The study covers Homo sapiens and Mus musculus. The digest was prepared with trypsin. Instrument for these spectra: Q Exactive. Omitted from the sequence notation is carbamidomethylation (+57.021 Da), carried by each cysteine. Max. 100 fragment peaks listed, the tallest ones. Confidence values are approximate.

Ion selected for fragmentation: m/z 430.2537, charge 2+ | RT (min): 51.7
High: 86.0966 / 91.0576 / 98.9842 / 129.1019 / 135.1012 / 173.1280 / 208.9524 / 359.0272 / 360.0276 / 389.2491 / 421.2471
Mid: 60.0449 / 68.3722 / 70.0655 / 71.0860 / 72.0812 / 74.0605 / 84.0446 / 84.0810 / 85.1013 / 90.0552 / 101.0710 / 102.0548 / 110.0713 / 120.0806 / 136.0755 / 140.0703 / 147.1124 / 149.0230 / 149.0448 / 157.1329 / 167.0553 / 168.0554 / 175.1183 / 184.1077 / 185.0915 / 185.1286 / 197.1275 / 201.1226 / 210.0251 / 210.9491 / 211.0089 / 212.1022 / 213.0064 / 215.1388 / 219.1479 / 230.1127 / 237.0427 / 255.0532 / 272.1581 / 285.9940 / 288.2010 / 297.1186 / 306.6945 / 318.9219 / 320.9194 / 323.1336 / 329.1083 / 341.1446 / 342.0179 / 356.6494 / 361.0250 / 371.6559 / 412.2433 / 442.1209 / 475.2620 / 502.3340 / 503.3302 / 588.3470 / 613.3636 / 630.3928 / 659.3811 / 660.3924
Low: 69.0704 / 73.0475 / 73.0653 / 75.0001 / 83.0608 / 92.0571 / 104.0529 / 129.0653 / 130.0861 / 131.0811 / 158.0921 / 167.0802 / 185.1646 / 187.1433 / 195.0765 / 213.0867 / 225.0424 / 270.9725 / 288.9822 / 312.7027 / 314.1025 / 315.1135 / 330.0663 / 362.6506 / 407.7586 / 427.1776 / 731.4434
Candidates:
- QTQITLR	99%
Intensity explained: 27%; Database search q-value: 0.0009; Order not fixed by the main ion series: none
Fragment annotation: imm T 74.0605, imm Q-NH3 84.0446, imm L/I 86.0966, a(1) 101.0710, y(1)-NH3 158.0921, y(1) 175.1183, b(2)-H2O 212.1022, b(2)-NH3 213.0867, b(2) 230.1127, y(2) 288.2010, y(5)-H2O(2+) 306.6945, b(3)-NH3 341.1446, y(3) 389.2491, precursor-H2O(2+) 421.2471, y(4) 502.3340, y(5)-NH3 613.3636, y(5) 630.3928, y(6) 731.4434